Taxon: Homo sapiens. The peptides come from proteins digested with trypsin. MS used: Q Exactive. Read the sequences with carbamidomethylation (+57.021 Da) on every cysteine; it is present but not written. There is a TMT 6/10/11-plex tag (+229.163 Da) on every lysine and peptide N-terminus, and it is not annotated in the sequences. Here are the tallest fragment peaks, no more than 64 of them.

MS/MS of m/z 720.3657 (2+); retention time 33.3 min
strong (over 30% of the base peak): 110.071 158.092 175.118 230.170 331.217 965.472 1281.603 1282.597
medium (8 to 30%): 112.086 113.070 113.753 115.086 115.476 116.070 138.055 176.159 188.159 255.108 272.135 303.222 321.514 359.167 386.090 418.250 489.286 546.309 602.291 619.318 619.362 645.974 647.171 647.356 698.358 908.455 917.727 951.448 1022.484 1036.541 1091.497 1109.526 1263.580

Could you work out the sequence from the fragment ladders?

With a charge of 2+, the precursor at m/z 720.3657 amounts to 1438.717 Da as a neutral molecule.

Take water plus a proton (19.018) as the start and read the y series from the C-terminus:
y1 175.118: +156.100 = R
y(n) 619.318: +444.200 = residues left unassigned
y(n) 951.448: +332.130 = residues left unassigned
y(n) 1022.484: +71.036 = A
y(n) 1109.526: +87.042 = S
From: last y ion; to: whole peptide (MH+); difference: 330.20 = T with the terminal +229.16

b-ion ladder, read starting at the N-terminus, from a single proton (1.007):
b1 331.217: +330.210 = T with the terminal +229.16
b2 418.250: +87.033 = S
b3 489.286: +71.036 = A
b4 546.309: +57.023 = G
b5 647.356: +101.047 = T
b(n) 908.455: +261.099 = a gap, perhaps F + N
b(n) 965.472: +57.017 = G

Across the two ladders, b 647.356 to the complement of y 619.318: 174.06 = possibly S + S
Across the two ladders, b 908.455 to the complement of y 619.318: 87.04 = S
Across the two ladders, b 965.472 to the complement of y 175.118: 300.14 = a gap, perhaps H + Y, or N + W

Together the steps give TSAGT[174.06]SG[300.14]R, with each open stretch written as its mass.

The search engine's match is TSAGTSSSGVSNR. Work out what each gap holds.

SS weighs 174.064, for the gap of 174.06.
VSN weighs 300.143, for the gap of 300.14.
The peptide's calculated mass is 1438.721 Da.

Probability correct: 99%
Peak annotations:
175.118 → y(1)
619.318 → y(6)
951.448 → y(10)
1022.484 → y(11)
1109.526 → y(12)
331.217 → b(1)
418.250 → b(2)
489.286 → b(3)
546.309 → b(4)
647.356 → b(5)
908.455 → b(8)
965.472 → b(9)
158.092 → y(1)-NH3
272.135 → y(2)-NH3
359.167 → y(3)-NH3
602.291 → y(6)-NH3
1091.497 → y(12)-H2O
303.222 → a(1)
619.362 → a(5)
112.086 → immonium R-NH3
230.170 → tag ion